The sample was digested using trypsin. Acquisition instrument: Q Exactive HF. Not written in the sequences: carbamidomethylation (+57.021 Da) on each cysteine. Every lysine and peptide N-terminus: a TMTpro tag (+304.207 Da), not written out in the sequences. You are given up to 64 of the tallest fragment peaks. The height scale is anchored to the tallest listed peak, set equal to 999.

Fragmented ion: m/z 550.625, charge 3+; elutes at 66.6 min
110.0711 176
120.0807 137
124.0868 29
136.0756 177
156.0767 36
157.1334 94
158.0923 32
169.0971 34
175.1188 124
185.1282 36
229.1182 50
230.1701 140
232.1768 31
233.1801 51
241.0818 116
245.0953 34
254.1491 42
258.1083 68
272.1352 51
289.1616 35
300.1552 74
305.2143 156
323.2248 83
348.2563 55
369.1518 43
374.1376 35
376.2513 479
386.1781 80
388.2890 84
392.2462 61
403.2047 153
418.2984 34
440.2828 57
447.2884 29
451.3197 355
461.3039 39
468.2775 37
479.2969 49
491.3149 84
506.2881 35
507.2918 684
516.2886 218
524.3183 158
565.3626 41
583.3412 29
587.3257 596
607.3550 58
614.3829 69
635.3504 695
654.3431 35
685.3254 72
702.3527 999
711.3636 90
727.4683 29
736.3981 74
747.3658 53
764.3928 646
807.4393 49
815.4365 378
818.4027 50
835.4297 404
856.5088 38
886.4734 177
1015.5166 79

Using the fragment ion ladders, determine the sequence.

The precursor m/z of 550.625 at charge 3+ translates to a neutral mass of 1648.853 Da.

With water plus a proton (19.018) as the starting point, the y ladder from the C-terminus reads:
y1 175.1188: +156.1010 = R
y2 289.1616: +114.0428 = N
y3 403.2047: +114.0431 = N
y4 516.2886: +113.0839 = L/I
y5 587.3257: +71.0371 = A
y6 702.3527: +115.0270 = D
y7 815.4365: +113.0838 = L/I
y8 886.4734: +71.0369 = A
y9 1015.5166: +129.0432 = E
Subtract the last y ion from the whole peptide (MH+): 634.34 = residues not identified by this step

Reading the b ions from the N-terminus, with a proton (1.007) as the start:
b1 376.2513: +375.2440 = A with the terminal +304.21
b2 507.2918: +131.0405 = M
b3 635.3504: +128.0586 = Q
b4 764.3928: +129.0424 = E
b5 835.4297: +71.0369 = A

matched_peptide = AMQEAIDAINNR; calculated_mass = 1648.853 Da. These steps cannot tell L from I.

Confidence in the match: confident
Fragment matches:
ion	m/z
y(1)	175.1188
y(2)	289.1616
y(3)	403.2047
y(4)	516.2886
y(5)	587.3257
y(6)	702.3527
y(7)	815.4365
y(8)	886.4734
y(9)	1015.5166
b(1)	376.2513
b(2)	507.2918
b(3)	635.3504
b(4)	764.3928
b(5)	835.4297
y(1)-17	158.0923
y(2)-17	272.1352
y(3)-17	386.1781
y(6)-17	685.3254
b(4)-17	747.3658
b(5)-17	818.4027
a(1)	348.2563
a(2)	479.2969
a(3)	607.3550
a(4)	736.3981
a(5)	807.4393
int. AI-28	157.1334
int. AI	185.1282
int. ID	229.1182
int. QE	258.1083
int. AID	300.1552
whole tag	305.2143